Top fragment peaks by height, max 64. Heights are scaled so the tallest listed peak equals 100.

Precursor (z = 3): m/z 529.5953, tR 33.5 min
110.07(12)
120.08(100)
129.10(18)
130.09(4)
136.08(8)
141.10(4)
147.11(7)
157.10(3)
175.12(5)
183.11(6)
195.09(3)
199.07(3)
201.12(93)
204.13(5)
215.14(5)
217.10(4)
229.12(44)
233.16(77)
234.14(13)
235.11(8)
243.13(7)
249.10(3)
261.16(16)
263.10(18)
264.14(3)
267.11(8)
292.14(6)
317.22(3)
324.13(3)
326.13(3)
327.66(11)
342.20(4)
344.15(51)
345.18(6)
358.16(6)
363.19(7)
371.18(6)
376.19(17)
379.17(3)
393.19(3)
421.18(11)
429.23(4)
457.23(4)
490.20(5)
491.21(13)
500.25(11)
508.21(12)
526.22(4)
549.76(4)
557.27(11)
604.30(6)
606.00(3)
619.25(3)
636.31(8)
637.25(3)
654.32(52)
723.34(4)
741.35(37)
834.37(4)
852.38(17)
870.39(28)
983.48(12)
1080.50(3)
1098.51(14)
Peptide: LFDLDIESPGHESK (99%)
Modified residues: none | Chemical formula: C70H107N17O25 | Share of listed intensity explained: 92% | Cleavages seen: 12 of 13 | Taxon: Aliivibrio salmonicida | Measured neutral mass: 1585.764 Da | Residues the ladder does not order: L1-F2
Interpreted peaks:
110.07(12) <immonium H>
120.08(100) <immonium F>
129.10(18) <y1-H2O+>
130.09(4) <y1-NH3+>
136.08(8) <n/a>
141.10(4) <n/a>
147.11(7) <y1+>
157.10(3) <n/a>
175.12(5) <n/a>
183.11(6) <n/a>
195.09(3) <int(GH)>
199.07(3) <n/a>
201.12(93) <int(DL-CO)>
204.13(5) <n/a>
215.14(5) <int(IE-CO)>
217.10(4) <n/a>
229.12(44) <int(DL)>
233.16(77) <a2+>
234.14(13) <y2+>
235.11(8) <int(FD-CO)>
243.13(7) <int(IE)>
249.10(3) <int(HE-H2O)>
261.16(16) <b2+>
263.10(18) <int(FD)>
264.14(3) <n/a>
267.11(8) <int(HE)>
292.14(6) <int(PGH)>
317.22(3) <n/a>
324.13(3) <int(GHE)>
326.13(3) <n/a>
327.66(11) <y6++>
342.20(4) <int(LDI)>
344.15(51) <int(DLD)>
345.18(6) <y3-H2O+>
358.16(6) <int(DIE)>
363.19(7) <y3+>
371.18(6) <y7++>
376.19(17) <b3+>
379.17(3) <int(SPGH)>
393.19(3) <n/a>
421.18(11) <int(PGHE)>
429.23(4) <n/a>
457.23(4) <int(DLDI)>
490.20(5) <n/a>
491.21(13) <int(FDLD)>
500.25(11) <y4+>
508.21(12) <int(PGHES)>
526.22(4) <n/a>
549.76(4) <y10++>
557.27(11) <y5+>
604.30(6) <b5+>
606.00(3) <n/a>
619.25(3) <n/a>
636.31(8) <y6-H2O+>
637.25(3) <n/a>
654.32(52) <y6+>
723.34(4) <y7-H2O+>
741.35(37) <y7+>
834.37(4) <n/a>
852.38(17) <y8-H2O+>
870.39(28) <y8+>
983.48(12) <y9+>
1080.50(3) <y10-H2O+>
1098.51(14) <y10+>

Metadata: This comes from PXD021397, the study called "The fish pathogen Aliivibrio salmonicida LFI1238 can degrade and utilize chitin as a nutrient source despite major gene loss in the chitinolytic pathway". Sample origin: Aliivibrio salmonicida LFI1238. Conditions of this sample: strain: LFI1238; medium: minimal medium with 1% beta-chitin as sole carbon source; time: mid-exponential phase. Digestion: trypsin. Data were collected with HCD fragmentation on Q Exactive.